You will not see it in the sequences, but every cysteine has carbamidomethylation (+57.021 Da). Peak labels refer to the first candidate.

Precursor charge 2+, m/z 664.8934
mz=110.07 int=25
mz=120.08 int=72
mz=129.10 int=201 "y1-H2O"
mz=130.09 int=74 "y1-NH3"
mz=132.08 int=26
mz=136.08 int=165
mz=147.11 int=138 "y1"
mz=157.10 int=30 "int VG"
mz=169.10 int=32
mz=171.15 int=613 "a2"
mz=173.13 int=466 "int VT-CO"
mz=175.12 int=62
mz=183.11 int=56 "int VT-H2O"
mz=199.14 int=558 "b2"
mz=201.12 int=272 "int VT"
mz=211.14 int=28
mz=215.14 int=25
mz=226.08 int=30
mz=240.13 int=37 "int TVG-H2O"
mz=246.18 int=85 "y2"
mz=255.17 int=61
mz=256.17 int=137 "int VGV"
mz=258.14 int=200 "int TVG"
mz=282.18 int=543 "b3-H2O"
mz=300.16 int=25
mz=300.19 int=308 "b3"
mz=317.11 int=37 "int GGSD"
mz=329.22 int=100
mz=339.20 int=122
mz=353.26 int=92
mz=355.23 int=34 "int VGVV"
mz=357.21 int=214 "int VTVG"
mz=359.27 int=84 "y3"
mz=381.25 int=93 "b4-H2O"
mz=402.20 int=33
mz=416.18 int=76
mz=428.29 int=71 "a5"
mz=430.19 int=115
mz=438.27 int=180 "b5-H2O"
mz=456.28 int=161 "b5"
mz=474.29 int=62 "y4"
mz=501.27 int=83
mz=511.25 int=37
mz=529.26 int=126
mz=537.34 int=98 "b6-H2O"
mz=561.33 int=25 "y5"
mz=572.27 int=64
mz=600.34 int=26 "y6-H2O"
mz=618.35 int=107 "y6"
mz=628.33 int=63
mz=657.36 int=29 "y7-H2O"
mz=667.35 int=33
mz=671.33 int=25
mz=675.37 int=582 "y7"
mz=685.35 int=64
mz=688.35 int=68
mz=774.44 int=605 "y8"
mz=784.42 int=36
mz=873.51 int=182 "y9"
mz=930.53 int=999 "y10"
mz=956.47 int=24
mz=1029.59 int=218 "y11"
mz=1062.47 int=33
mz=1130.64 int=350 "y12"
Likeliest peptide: VVTVGVVGGSDLVK [99%]
Modified residues: none; Elemental formula: C59H105N15O19; Theoretical neutral mass: 1327.7711 Da; Mass error: +0.9 ppm; Bonds covered: 12 of 13; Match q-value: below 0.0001; Observed mass: 1327.772 Da; Residues the ladder does not order: none

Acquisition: The specimen is from Solanum lycopersicum. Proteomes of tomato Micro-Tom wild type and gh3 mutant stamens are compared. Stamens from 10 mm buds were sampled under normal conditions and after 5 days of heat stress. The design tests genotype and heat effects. The sample: strain: Micro-Tom; material: stamens from 10 mm floral buds. Digestion was done with trypsin. Instrument for these spectra: Q Exactive.